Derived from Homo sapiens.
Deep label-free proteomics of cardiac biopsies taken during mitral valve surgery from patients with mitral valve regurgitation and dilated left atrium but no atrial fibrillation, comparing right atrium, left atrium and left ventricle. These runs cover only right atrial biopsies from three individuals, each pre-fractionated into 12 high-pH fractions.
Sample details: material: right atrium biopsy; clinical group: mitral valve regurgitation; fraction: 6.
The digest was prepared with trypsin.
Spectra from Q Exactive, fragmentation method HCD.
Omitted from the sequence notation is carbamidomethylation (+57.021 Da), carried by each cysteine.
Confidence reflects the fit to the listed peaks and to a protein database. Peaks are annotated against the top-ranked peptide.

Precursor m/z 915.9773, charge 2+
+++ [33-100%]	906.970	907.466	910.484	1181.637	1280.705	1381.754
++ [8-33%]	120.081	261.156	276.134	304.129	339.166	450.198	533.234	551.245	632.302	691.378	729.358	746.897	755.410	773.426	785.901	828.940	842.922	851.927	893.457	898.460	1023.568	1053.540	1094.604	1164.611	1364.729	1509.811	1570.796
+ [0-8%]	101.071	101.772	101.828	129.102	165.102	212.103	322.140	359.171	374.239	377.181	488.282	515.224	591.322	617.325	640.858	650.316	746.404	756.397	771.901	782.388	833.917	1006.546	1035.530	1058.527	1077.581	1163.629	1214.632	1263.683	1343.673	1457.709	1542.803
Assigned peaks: y2 +NK = 261.156, y3 +L = 374.239, y4 +N = 488.282, y5 +E = 617.325, y6 +R = 773.426, y7 +H = 910.484, y8 +L = 1023.568, y9 +A = 1094.604, y10 +S = 1181.637, y10++ = 591.322, y11 +V = 1280.705, y11++ = 640.858, y12 +T = 1381.754, y12++ = 691.378, y13 +Q = 1509.811, y13++ = 755.410, y14++ +F = 828.940, b3 +SSF = 322.140, b4 +Q = 450.198, b5 +T = 551.245, b6 +V = 650.316, b10 = 1058.527, b11 +R = 1214.632, b12 +E = 1343.673, b13 +N = 1457.709, b13++ = 729.358, b14 +L = 1570.796, b14++ = 785.901, b15++ +N = 842.922, y1-H2O = 129.102, y6-NH3 = 756.397, y7-NH3 = 893.457, y8-NH3 = 1006.546, y9-NH3 = 1077.581, y10-H2O = 1163.629, y10-NH3 = 1164.611, y11-NH3 = 1263.683, y12-NH3 = 1364.729, y13-H2O++ = 746.404, y13-NH3++ = 746.897, b3-H2O = 304.129, b5-H2O = 533.234, b6-H2O = 632.302, b15-H2O++ = 833.917, a14 = 1542.803, precursor-H2O++ = 906.970, precursor-NH3++ = 907.466, internal-FQ = 276.134, internal-FQT-H2O = 359.171, internal-FQT = 377.181, immonium Q = 101.071, immonium F = 120.081
Top hit: SSFQTVSALHRENLNK [very strong]
Modified residues: none; Monoisotopic mass: 1829.9384 Da; Intensity explained: 90%; Backbone bonds with an ion: 14 of 15; Termini: one end was not made by the enzyme; Order taken from the database: none